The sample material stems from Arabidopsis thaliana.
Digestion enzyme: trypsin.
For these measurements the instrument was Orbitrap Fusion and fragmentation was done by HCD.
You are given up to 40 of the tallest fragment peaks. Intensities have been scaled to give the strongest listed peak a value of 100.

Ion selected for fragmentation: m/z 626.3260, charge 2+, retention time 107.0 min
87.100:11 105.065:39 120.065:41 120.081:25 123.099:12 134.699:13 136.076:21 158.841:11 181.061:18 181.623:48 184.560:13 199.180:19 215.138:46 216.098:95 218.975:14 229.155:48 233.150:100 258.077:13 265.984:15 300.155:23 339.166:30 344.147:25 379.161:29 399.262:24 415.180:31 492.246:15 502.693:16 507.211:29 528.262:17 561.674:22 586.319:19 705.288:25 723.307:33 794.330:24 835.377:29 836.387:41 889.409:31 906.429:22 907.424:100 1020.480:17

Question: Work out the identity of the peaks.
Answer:
* 120.065 = y1+ +T
* 233.150 = y2+ +L
* 216.098 = b2+ +SQ
* 379.161 = b3+ +Y
* 492.246 = b4+ +L
* 835.377 = b7+ +DDI
* 906.429 = b8+ +A
* 215.138 = y2-H2O+
* 399.262 = y4-H2O+
* 300.155 = int DIA
* 344.147 = int LDD
* 415.180 = int DDIA
* 507.211 = int YLDD
* 136.076 = immonium Y

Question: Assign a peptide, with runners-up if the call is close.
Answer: SQYLDDIAILT
Estimated confidence: firm